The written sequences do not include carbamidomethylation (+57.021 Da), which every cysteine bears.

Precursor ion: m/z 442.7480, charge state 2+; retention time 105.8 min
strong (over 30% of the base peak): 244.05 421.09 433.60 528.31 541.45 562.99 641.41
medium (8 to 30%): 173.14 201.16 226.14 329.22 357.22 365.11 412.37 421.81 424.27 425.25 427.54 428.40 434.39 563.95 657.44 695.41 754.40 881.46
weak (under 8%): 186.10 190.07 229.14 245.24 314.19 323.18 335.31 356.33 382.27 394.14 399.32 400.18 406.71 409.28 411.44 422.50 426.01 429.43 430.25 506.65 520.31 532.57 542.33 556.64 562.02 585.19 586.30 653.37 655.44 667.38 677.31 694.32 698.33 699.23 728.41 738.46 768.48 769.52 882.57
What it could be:
#1 (carb)-SLIYFAK (confidence 0.85)
Modified residues: carbamylation on the N-terminus
Theoretical neutral mass: 883.4804 Da
Precursor mass error: +1.2 ppm
Explained intensity: 35%
Protein's organism: Bacillus subtilis
Precursor neutral mass: 883.481 Da
Fragment annotation: {"y2-17": 201.16, "b2-18": 226.14, "b2": 244.05, "a3": 329.22, "b3": 357.22, "y3": 365.11, "prec-18(2+)": 433.60, "b4": 520.31, "y4": 528.31, "y5": 641.41, "b5": 667.38, "b6": 738.46, "y6": 754.40}

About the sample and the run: The specimen is from Bacillus subtilis subsp. subtilis str. 168. The sample: strain: 168 trp+; material: cells; extract: Lys-C digest; method: LTQ Orbitrap Elite, CID. Fragmentation was carried out by CID. Low-resolution MS/MS; allow 0.5 m/z on fragment masses.